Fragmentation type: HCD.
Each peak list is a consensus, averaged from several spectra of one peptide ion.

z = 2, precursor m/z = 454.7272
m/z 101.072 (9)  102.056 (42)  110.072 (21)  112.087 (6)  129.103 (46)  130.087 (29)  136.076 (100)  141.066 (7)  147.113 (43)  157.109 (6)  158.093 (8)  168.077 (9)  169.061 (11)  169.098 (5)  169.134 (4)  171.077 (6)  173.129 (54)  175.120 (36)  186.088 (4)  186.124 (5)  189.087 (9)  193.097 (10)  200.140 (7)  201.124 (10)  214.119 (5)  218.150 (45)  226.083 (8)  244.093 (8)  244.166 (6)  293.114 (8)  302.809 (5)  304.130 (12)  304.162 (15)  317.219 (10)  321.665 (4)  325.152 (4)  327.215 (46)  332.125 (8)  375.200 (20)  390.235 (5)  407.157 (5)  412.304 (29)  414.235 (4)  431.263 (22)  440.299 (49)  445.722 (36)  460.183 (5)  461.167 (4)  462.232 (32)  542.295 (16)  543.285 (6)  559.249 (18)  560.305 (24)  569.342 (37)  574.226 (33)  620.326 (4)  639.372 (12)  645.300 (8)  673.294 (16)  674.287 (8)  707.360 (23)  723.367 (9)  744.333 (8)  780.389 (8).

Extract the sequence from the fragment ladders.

The neutral mass is 907.440 Da for the 2+ precursor at m/z 454.7272.

The y-ion series, read from the C-terminus, with a start of 19.018 (water plus a proton):
y1 147.113: +128.095 = K
y2 218.150: +71.037 = A
y3 317.219: +99.069 = V
y4 431.263: +114.044 = N
y5 560.305: +129.042 = E
y6 723.367: +163.062 = Y
y7 780.389: +57.022 = G
End of the y ladder to MH+: 128.06 = Q

The match is the peptide QGYENVAK. Its calculated mass is 907.440 Da.

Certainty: almost certain, 99%
Peak identities:
| m/z | ion |
|---|---|
| 147.113 | y1 |
| 218.150 | y2 |
| 317.219 | y3 |
| 431.263 | y4 |
| 560.305 | y5 |
| 723.367 | y6 |
| 780.389 | y7 |
| 186.088 | b2 |
| 129.103 | y1-H2O |
| 130.087 | y1-NH3 |
| 200.140 | y2-H2O |
| 201.124 | y2-NH3 |
| 414.235 | y4-NH3 |
| 542.295 | y5-H2O |
| 168.077 | b2-H2O |
| 169.061 | b2-NH3 |
| 332.125 | b3-NH3 |
| 460.183 | b4-H2O |
| 461.167 | b4-NH3 |
| 574.226 | b5-H2O |
| 673.294 | b6-H2O |
| 744.333 | b7-H2O |
| 101.072 | a1 |
| 158.093 | a2 |
| 445.722 | p-H2O++ |
| 186.124 | NV-CO internal |
| 214.119 | NV internal |
| 226.083 | EN-H2O internal |
| 244.093 | EN internal |
| 293.114 | YE internal |
| 407.157 | YEN internal |
| 102.056 | immonium E |
| 136.076 | immonium Y |
| 674.287 | b6-H2O isotope |